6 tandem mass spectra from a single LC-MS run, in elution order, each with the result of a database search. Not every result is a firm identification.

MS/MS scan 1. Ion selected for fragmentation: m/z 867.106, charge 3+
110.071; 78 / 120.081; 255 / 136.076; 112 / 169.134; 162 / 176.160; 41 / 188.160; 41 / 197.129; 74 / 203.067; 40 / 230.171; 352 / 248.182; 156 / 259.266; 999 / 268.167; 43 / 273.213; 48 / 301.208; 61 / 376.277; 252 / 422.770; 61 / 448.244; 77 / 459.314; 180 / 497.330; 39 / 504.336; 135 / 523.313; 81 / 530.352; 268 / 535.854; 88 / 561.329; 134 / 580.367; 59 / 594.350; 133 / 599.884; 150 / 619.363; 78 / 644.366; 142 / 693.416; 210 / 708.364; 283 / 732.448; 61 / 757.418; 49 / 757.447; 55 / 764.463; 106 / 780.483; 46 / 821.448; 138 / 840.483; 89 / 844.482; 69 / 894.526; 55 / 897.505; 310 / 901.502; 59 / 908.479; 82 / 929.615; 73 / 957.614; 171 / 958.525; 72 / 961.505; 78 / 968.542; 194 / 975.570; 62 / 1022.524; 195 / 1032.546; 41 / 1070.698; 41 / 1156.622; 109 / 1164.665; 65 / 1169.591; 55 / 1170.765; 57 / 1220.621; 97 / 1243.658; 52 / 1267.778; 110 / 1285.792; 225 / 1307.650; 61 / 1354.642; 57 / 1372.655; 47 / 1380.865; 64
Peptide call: (+229.16)-AM(+31.99)LMLSGGFDSPVAGFYAM(+15.99)K(+229.16) (confidence 55%) or (+229.16)-AMLM(+31.99)LSGGFDSPVAGFYAM(+15.99)K(+229.16) (confidence 30%)
The site of the modification is ambiguous.
Measured neutral mass: 2598.296 Da
Marked peaks, assuming the first:
110.071; 78 = ? / 120.081; 255 = immonium F / 136.076; 112 = immonium Y / 169.134; 162 = ? / 176.160; 41 = ? / 188.160; 41 = ? / 197.129; 74 = ? / 203.067; 40 = ? / 230.171; 352 = tag ion / 248.182; 156 = ? / 259.266; 999 = ? / 268.167; 43 = internal-PVA / 273.213; 48 = a1 / 301.208; 61 = b1 / 376.277; 252 = y1 / 422.770; 61 = ? / 448.244; 77 = ? / 459.314; 180 = y2-CH4SO / 497.330; 39 = ? / 504.336; 135 = ? / 523.313; 81 = y2 / 530.352; 268 = y3-CH4SO / 535.854; 88 = ? / 561.329; 134 = ? / 580.367; 59 = ? / 594.350; 133 = y3 / 599.884; 150 = ? / 619.363; 78 = ? / 644.366; 142 = ? / 693.416; 210 = y4-CH4SO / 708.364; 283 = b4 / 732.448; 61 = ? / 757.418; 49 = y4 / 757.447; 55 = ? / 764.463; 106 = ? / 780.483; 46 = ? / 821.448; 138 = b5 / 840.483; 89 = y5-CH4SO / 844.482; 69 = ? / 894.526; 55 = ? / 897.505; 310 = y6-CH4SO / 901.502; 59 = ? / 908.479; 82 = b6 / 929.615; 73 = ? / 957.614; 171 = ? / 958.525; 72 = ? / 961.505; 78 = y6 / 968.542; 194 = y7-CH4SO / 975.570; 62 = ? / 1022.524; 195 = b8 / 1032.546; 41 = y7 / 1070.698; 41 = ? / 1156.622; 109 = ? / 1164.665; 65 = y9-CH4SO / 1169.591; 55 = b9 / 1170.765; 57 = ? / 1220.621; 97 = ? / 1243.658; 52 = ? / 1267.778; 110 = ? / 1285.792; 225 = ? / 1307.650; 61 = ? / 1354.642; 57 = ? / 1372.655; 47 = ? / 1380.865; 64 = ?

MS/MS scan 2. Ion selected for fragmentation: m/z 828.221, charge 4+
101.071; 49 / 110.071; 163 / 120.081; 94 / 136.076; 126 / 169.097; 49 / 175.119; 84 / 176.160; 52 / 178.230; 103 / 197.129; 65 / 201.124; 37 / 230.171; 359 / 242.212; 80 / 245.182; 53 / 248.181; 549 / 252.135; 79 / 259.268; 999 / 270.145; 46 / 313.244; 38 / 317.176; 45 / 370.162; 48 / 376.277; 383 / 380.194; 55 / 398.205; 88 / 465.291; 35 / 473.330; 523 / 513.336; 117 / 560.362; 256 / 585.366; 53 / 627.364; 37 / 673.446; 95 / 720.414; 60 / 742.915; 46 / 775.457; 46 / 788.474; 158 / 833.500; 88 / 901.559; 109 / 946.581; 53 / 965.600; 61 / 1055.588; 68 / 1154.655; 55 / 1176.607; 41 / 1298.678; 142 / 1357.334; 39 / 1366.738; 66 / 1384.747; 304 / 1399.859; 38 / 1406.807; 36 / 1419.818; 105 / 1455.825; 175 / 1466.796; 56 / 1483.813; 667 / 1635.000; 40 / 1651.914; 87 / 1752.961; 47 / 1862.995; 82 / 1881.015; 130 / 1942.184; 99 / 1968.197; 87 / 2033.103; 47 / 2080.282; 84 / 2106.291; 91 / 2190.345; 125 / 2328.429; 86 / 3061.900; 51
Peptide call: (+229.16)-IAHSTLLGM(+15.99)TNVPATQLAETLIDISPK(+229.16) selected as M+1 (confidence 90%)
Intensity explained: 50%
Backbone bonds with an ion: 12 of 26
Measured neutral mass: 3308.855 Da (M+1 peak)
Order taken from the database: I1-L7, G8-N11, P13-A14, L17-L21
Marked peaks:
101.071; 49 = immonium Q / 110.071; 163 = immonium H / 120.081; 94 = ? / 136.076; 126 = ? / 169.097; 49 = ? / 175.119; 84 = ? / 176.160; 52 = ? / 178.230; 103 = ? / 197.129; 65 = ? / 201.124; 37 = ? / 230.171; 359 = tag ion / 242.212; 80 = ? / 245.182; 53 = ? / 248.181; 549 = ? / 252.135; 79 = internal-PAT-H2O / 259.268; 999 = ? / 270.145; 46 = internal-PAT / 313.244; 38 = ? / 317.176; 45 = ? / 370.162; 48 = ? / 376.277; 383 = y1 / 380.194; 55 = ? / 398.205; 88 = internal-PATQ / 465.291; 35 = ? / 473.330; 523 = y2 / 513.336; 117 = ? / 560.362; 256 = y3 / 585.366; 53 = ? / 627.364; 37 = ? / 673.446; 95 = y4 / 720.414; 60 = ? / 742.915; 46 = ? / 775.457; 46 = ? / 788.474; 158 = y5 / 833.500; 88 = ? / 901.559; 109 = y6 / 946.581; 53 = ? / 965.600; 61 = b7 / 1055.588; 68 = ? / 1154.655; 55 = ? / 1176.607; 41 = ? / 1298.678; 142 = ? / 1357.334; 39 = ? / 1366.738; 66 = b11-H2O / 1384.747; 304 = b11 / 1399.859; 38 = ? / 1406.807; 36 = ? / 1419.818; 105 = b12-CH4SO / 1455.825; 175 = a12 / 1466.796; 56 = b12-NH3 / 1483.813; 667 = b12 / 1635.000; 40 = ? / 1651.914; 87 = b14 / 1752.961; 47 = b15 / 1862.995; 82 = b16-H2O / 1881.015; 130 = b16 / 1942.184; 99 = ? / 1968.197; 87 = ? / 2033.103; 47 = ? / 2080.282; 84 = ? / 2106.291; 91 = ? / 2190.345; 125 = ? / 2328.429; 86 = ? / 3061.900; 51 = ?

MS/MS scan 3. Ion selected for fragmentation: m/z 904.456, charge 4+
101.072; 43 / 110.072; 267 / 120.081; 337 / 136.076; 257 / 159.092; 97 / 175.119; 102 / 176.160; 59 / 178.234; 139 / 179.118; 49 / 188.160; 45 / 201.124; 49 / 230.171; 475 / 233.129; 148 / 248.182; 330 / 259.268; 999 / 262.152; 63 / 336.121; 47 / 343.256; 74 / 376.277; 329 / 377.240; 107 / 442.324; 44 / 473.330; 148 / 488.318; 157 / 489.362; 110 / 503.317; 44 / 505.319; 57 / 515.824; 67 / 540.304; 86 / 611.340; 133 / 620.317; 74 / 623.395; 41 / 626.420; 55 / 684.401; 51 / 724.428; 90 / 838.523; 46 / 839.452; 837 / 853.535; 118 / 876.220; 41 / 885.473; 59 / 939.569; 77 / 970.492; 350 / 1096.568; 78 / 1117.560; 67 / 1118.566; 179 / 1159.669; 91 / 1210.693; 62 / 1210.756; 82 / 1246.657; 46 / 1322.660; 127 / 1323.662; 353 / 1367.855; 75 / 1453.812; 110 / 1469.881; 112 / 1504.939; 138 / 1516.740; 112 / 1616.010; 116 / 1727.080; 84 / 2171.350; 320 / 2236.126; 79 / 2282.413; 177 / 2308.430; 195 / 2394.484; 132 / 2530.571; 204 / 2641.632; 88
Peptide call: (+229.16)-FYALDMFPYPSGAGLHVGHPEGYTATDILSR selected as M+3 (confidence 90%)
Intensity explained: 43%
Backbone bonds with an ion: 13 of 30
Measured neutral mass: 3613.795 Da (M+3 peak)
Order taken from the database: P8-V17, G18-H19, P20-E21, G22-D27
Marked peaks:
101.072; 43 = ? / 110.072; 267 = immonium H / 120.081; 337 = immonium F / 136.076; 257 = immonium Y / 159.092; 97 = ? / 175.119; 102 = y1 / 176.160; 59 = ? / 178.234; 139 = ? / 179.118; 49 = y3-H2O++ / 188.160; 45 = ? / 201.124; 49 = ? / 230.171; 475 = tag ion / 233.129; 148 = ? / 248.182; 330 = ? / 259.268; 999 = ? / 262.152; 63 = y2 / 336.121; 47 = ? / 343.256; 74 = ? / 376.277; 329 = ? / 377.240; 107 = b1 / 442.324; 44 = ? / 473.330; 148 = ? / 488.318; 157 = y4 / 489.362; 110 = ? / 503.317; 44 = ? / 505.319; 57 = ? / 515.824; 67 = ? / 540.304; 86 = b2 / 611.340; 133 = b3 / 620.317; 74 = ? / 623.395; 41 = ? / 626.420; 55 = ? / 684.401; 51 = ? / 724.428; 90 = b4 / 838.523; 46 = ? / 839.452; 837 = b5 / 853.535; 118 = ? / 876.220; 41 = ? / 885.473; 59 = ? / 939.569; 77 = ? / 970.492; 350 = b6 / 1096.568; 78 = y10 / 1117.560; 67 = b7 / 1118.566; 179 = b7 isotope / 1159.669; 91 = ? / 1210.693; 62 = ? / 1210.756; 82 = ? / 1246.657; 46 = ? / 1322.660; 127 = y12 / 1323.662; 353 = y12 isotope / 1367.855; 75 = ? / 1453.812; 110 = ? / 1469.881; 112 = ? / 1504.939; 138 = ? / 1516.740; 112 = y14 / 1616.010; 116 = ? / 1727.080; 84 = ? / 2171.350; 320 = ? / 2236.126; 79 = ? / 2282.413; 177 = ? / 2308.430; 195 = ? / 2394.484; 132 = ? / 2530.571; 204 = ? / 2641.632; 88 = ?

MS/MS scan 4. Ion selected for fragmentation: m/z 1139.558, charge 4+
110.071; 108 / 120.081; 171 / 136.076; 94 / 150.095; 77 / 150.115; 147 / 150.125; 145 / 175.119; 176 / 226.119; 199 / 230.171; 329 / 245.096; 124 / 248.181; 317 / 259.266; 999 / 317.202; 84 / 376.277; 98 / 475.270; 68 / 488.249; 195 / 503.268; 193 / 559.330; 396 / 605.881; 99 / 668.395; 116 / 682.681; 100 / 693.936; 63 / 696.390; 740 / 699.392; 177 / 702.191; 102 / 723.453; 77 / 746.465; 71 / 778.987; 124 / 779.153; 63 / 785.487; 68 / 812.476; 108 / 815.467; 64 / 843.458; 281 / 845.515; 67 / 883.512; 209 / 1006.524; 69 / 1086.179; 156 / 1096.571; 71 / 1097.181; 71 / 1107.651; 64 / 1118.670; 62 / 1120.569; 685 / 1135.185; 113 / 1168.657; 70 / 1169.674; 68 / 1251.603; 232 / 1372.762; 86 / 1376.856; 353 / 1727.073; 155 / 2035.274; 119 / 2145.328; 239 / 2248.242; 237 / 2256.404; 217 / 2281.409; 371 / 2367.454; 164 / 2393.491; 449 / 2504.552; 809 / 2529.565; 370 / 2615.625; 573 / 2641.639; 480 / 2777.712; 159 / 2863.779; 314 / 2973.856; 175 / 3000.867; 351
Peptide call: (+229.16)-SLEHFYNMPM(+15.99)PQWGGDLNSLNFDEITYYVK(+229.16)PSER selected as M+3 (confidence 70%) or (+229.16)-SLEHFYNMPMPQW(+15.99)GGDLNSLNFDEITYYVK(+229.16)PSER selected as M+3 (confidence 5%)
The site of the modification is ambiguous.
Measured neutral mass: 4554.203 Da (M+3 peak)
Marked peaks, assuming the first:
110.071; 108 = immonium H / 120.081; 171 = immonium F / 136.076; 94 = immonium Y / 150.095; 77 = ? / 150.115; 147 = ? / 150.125; 145 = ? / 175.119; 176 = y1 / 226.119; 199 = ? / 230.171; 329 = tag ion / 245.096; 124 = ? / 248.181; 317 = ? / 259.266; 999 = ? / 317.202; 84 = b1 / 376.277; 98 = ? / 475.270; 68 = ? / 488.249; 195 = y4 / 503.268; 193 = ? / 559.330; 396 = b3 / 605.881; 99 = ? / 668.395; 116 = a4 / 682.681; 100 = ? / 693.936; 63 = ? / 696.390; 740 = b4 / 699.392; 177 = ? / 702.191; 102 = ? / 723.453; 77 = ? / 746.465; 71 = ? / 778.987; 124 = ? / 779.153; 63 = ? / 785.487; 68 = ? / 812.476; 108 = ? / 815.467; 64 = a5 / 843.458; 281 = b5 / 845.515; 67 = y5 / 883.512; 209 = ? / 1006.524; 69 = b6 / 1086.179; 156 = ? / 1096.571; 71 = ? / 1097.181; 71 = ? / 1107.651; 64 = y7 / 1118.670; 62 = ? / 1120.569; 685 = b7 / 1135.185; 113 = ? / 1168.657; 70 = ? / 1169.674; 68 = ? / 1251.603; 232 = b8 / 1372.762; 86 = ? / 1376.856; 353 = ? / 1727.073; 155 = ? / 2035.274; 119 = ? / 2145.328; 239 = ? / 2248.242; 237 = ? / 2256.404; 217 = ? / 2281.409; 371 = ? / 2367.454; 164 = ? / 2393.491; 449 = ? / 2504.552; 809 = ? / 2529.565; 370 = ? / 2615.625; 573 = ? / 2641.639; 480 = ? / 2777.712; 159 = ? / 2863.779; 314 = ? / 2973.856; 175 = ? / 3000.867; 351 = ?

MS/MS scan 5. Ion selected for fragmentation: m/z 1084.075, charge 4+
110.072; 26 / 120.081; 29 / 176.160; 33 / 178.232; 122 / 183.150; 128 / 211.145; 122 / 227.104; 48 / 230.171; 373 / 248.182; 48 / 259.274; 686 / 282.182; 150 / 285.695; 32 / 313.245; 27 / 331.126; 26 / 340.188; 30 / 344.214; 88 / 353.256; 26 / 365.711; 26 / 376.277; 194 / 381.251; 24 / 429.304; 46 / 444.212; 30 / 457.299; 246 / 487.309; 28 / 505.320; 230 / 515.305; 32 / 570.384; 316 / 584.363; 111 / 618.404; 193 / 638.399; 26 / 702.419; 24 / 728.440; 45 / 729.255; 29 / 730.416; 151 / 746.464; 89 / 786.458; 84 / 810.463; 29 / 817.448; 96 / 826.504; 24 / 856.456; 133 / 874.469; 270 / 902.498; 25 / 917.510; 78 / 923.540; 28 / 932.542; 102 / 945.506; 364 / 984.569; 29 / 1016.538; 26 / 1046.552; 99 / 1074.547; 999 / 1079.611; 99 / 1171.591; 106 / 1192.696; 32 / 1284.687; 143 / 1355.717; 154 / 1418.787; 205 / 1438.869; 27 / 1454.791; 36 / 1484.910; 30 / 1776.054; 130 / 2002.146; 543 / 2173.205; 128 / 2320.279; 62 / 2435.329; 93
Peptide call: (+229.16)-NIIC(+57.02)SGAEPLAVTDNLN(+0.98)FGNPEK(+229.16)PEIFWQIEK(+229.16) selected as M+1 (confidence 50%) or (+229.16)-NIIC(+57.02)SGAEPLAVTDN(+0.98)LNFGNPEK(+229.16)PEIFWQIEK(+229.16) selected as M+1 (confidence 25%) or (+229.16)-NIIC(+57.02)SGAEPLAVTDN(+0.98)LN(+0.98)FGNPEK(+229.16)PEIFWQIEK(+229.16) (confidence 10%)
The 1 Da shift has two readings: isotope or deamidation.
Measured neutral mass: 4332.271 Da (M+1 peak)
Marked peaks, assuming the first:
110.072; 26 = ? / 120.081; 29 = immonium F / 176.160; 33 = ? / 178.232; 122 = ? / 183.150; 128 = internal-PL-CO / 211.145; 122 = internal-PL / 227.104; 48 = internal-EP / 230.171; 373 = tag ion / 248.182; 48 = ? / 259.274; 686 = ? / 282.182; 150 = internal-PLA / 285.695; 32 = ? / 313.245; 27 = ? / 331.126; 26 = internal-TDN / 340.188; 30 = internal-EPL / 344.214; 88 = b1 / 353.256; 26 = ? / 365.711; 26 = ? / 376.277; 194 = y1 / 381.251; 24 = internal-PLAV / 429.304; 46 = a2 / 444.212; 30 = internal-TDNL / 457.299; 246 = b2 / 487.309; 28 = y2-H2O / 505.320; 230 = y2 / 515.305; 32 = ? / 570.384; 316 = b3 / 584.363; 111 = internal-PEK(+229.16) / 618.404; 193 = y3 / 638.399; 26 = ? / 702.419; 24 = a4 / 728.440; 45 = ? / 729.255; 29 = ? / 730.416; 151 = b4 / 746.464; 89 = y4 / 786.458; 84 = ? / 810.463; 29 = internal-PEK(+229.16)PE / 817.448; 96 = b5 / 826.504; 24 = ? / 856.456; 133 = b6-H2O / 874.469; 270 = b6 / 902.498; 25 = ? / 917.510; 78 = a7 / 923.540; 28 = internal-PEK(+229.16)PEI / 932.542; 102 = y5 / 945.506; 364 = b7 / 984.569; 29 = ? / 1016.538; 26 = ? / 1046.552; 99 = a8 / 1074.547; 999 = b8 / 1079.611; 99 = y6 / 1171.591; 106 = ? / 1192.696; 32 = y7 / 1284.687; 143 = b10 / 1355.717; 154 = b11 / 1418.787; 205 = y9 / 1438.869; 27 = ? / 1454.791; 36 = b12 / 1484.910; 30 = ? / 1776.054; 130 = y10 / 2002.146; 543 = y12 / 2173.205; 128 = y14 / 2320.279; 62 = y15 / 2435.329; 93 = y16

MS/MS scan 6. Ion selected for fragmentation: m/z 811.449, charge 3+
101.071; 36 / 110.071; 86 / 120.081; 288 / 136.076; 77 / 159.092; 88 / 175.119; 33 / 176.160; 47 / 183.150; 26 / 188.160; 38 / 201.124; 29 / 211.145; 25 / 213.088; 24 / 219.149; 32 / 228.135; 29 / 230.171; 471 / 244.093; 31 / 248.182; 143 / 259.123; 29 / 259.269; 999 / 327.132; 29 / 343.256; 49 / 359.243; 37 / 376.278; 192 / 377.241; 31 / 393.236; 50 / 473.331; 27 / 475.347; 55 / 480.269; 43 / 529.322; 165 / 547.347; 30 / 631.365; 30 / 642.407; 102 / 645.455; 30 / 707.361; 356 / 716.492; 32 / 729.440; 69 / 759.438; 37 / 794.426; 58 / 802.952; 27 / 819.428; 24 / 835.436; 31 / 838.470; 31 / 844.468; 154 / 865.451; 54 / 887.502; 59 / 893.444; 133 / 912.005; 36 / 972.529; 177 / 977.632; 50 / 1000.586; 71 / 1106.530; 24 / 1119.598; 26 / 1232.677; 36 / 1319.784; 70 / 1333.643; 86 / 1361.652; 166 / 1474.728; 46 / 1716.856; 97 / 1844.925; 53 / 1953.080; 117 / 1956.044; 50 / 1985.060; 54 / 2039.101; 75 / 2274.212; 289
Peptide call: (+229.16)-YSPQNFFPEIIEAGIVK(+229.16), carrying a sodium ion in place of a proton (+21.982 Da) at an undetermined site (confidence 90%)
Measured neutral mass: 2431.325 Da
Marked peaks:
101.071; 36 = immonium Q / 110.071; 86 = ? / 120.081; 288 = immonium F / 136.076; 77 = immonium Y / 159.092; 88 = ? / 175.119; 33 = ? / 176.160; 47 = ? / 183.150; 26 = ? / 188.160; 38 = ? / 201.124; 29 = ? / 211.145; 25 = ? / 213.088; 24 = ? / 219.149; 32 = ? / 228.135; 29 = ? / 230.171; 471 = tag ion / 244.093; 31 = ? / 248.182; 143 = ? / 259.123; 29 = ? / 259.269; 999 = ? / 327.132; 29 = ? / 343.256; 49 = ? / 359.243; 37 = ? / 376.278; 192 = y1 / 377.241; 31 = ? / 393.236; 50 = b1 / 473.331; 27 = ? / 475.347; 55 = y2 / 480.269; 43 = b2 / 529.322; 165 = ? / 547.347; 30 = ? / 631.365; 30 = ? / 642.407; 102 = ? / 645.455; 30 = y4 / 707.361; 356 = ? / 716.492; 32 = y5 / 729.440; 69 = ? / 759.438; 37 = ? / 794.426; 58 = ? / 802.952; 27 = ? / 819.428; 24 = b5 / 835.436; 31 = ? / 838.470; 31 = ? / 844.468; 154 = ? / 865.451; 54 = ? / 887.502; 59 = ? / 893.444; 133 = ? / 912.005; 36 = ? / 972.529; 177 = ? / 977.632; 50 = ? / 1000.586; 71 = ? / 1106.530; 24 = ? / 1119.598; 26 = ? / 1232.677; 36 = ? / 1319.784; 70 = y10 / 1333.643; 86 = a9 / 1361.652; 166 = b9 / 1474.728; 46 = b10 / 1716.856; 97 = b12 / 1844.925; 53 = b14 / 1953.080; 117 = y15 / 1956.044; 50 = ? / 1985.060; 54 = ? / 2039.101; 75 = ? / 2274.212; 289 = ?

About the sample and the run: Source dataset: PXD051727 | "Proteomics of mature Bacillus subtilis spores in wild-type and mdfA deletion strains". The origin of the sample is Bacillus subtilis PY79. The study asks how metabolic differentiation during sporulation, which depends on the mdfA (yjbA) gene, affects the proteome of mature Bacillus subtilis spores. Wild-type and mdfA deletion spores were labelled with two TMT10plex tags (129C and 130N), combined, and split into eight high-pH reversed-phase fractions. Digestion was done with trypsin. Analysis was carried out on Orbitrap Fusion.